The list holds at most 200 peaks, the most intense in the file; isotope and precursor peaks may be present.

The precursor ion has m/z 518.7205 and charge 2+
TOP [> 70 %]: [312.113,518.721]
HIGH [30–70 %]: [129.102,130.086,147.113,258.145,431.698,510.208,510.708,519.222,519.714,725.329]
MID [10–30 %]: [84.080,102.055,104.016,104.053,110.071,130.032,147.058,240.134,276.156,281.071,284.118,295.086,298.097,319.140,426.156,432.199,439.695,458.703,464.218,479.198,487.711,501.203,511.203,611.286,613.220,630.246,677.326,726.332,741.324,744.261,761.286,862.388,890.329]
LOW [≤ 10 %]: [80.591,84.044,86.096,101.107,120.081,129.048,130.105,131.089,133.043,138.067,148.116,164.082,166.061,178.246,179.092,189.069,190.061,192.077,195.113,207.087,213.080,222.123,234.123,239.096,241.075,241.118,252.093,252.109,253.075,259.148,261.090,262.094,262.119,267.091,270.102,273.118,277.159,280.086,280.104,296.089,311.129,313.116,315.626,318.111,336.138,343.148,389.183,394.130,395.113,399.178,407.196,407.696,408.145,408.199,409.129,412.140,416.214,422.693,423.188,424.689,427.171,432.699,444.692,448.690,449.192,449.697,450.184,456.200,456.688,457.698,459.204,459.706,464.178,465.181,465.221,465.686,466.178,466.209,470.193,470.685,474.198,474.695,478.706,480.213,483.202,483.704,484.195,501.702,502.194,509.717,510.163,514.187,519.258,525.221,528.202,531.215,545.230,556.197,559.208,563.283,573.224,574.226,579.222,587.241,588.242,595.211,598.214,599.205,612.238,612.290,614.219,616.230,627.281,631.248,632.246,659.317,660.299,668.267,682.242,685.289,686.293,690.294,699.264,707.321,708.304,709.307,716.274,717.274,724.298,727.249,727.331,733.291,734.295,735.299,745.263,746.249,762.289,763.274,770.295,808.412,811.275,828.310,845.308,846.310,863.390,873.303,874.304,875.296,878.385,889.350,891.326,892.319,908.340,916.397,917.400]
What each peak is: 147.113 y1; 276.156 y2; 407.196 y3; 464.218 y4; 611.286 y5; 725.329 y6; 862.388 y7; 431.698 y7^2+; 312.113 b2; 426.156 b3; 573.224 b4; 630.246 b5; 315.626 b5^2+; 761.286 b6; 890.329 b7; 129.102 y1-18; 130.086 y1-17; 258.145 y2-18; 389.183 y3-18; 707.321 y6-18; 708.304 y6-17; 422.693 y7-18^2+; 423.188 y7-17^2+; 408.145 b3-18; 409.129 b3-17; 556.197 b4-17; 612.238 b5-18; 613.220 b5-17; 744.261 b6-17; 873.303 b7-17; 147.058 a1; 284.118 a2; 545.230 a4; 733.291 a6; 509.717 precursor-18^2+; 510.208 precursor-17^2+; 518.721 precursor^2+; 189.069 internal GM; 234.123 internal NF-28; 252.109 internal HN; 261.090 internal ME; 262.119 internal NF; 318.111 internal GME; 319.140 internal NFG; 336.138 internal FGM; 399.178 internal HNF; 450.184 internal NFGM; 456.200 internal HNFG; 465.181 internal FGME; 84.044 E-18 immonium; 84.080 K-17 immonium; 101.107 K immonium; 102.055 E immonium; 104.053 M immonium; 110.071 H immonium; 120.081 F immonium; 130.105 y1-18 13C; 131.089 y1-17 13C; 148.116 y1 13C; 259.148 y2-18 13C; 277.159 y2 13C; 313.116 b2 13C; 408.199 y3 13C; 432.199 y7^2+ 13C; 432.699 y7^2+ 13C2; 465.221 y4 13C; 510.708 precursor-17^2+ 13C; 519.222 precursor^2+ 13C; 574.226 b4 13C; 612.290 y5 13C; 614.219 b5-17 13C; 631.248 b5 13C; 632.246 b5 13C2; 709.307 y6-17 13C; 726.332 y6 13C; 727.331 y6 13C2; 734.295 a6 13C; 735.299 a6 13C2; 745.263 b6-17 13C; 762.289 b6 13C; 863.390 y7 13C; 874.304 b7-17 13C; 891.326 b7 13C
First choice: C(+71.04)HNFGMEK 90%
Monoisotopic mass: 1035.4266 Da
Precursor error: -0.2 ppm
Explained intensity: 66%
Bonds covered: 7 of 7
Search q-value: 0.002
Observed mass: 1035.426 Da

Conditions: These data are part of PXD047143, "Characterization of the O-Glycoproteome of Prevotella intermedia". Species of origin: Prevotella intermedia ATCC 25611 = DSM 20706. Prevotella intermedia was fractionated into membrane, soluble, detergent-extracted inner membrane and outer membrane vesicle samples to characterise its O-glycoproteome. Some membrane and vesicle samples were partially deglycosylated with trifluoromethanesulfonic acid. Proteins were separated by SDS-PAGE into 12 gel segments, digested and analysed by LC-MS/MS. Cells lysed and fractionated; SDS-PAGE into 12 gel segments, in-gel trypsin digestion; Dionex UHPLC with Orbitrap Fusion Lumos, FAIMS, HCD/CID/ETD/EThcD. Recorded for this sample: strain: ATCC 25611. The peptides result from digestion with trypsin. The spectra come from Orbitrap Fusion Lumos, and fragmentation was by HCD.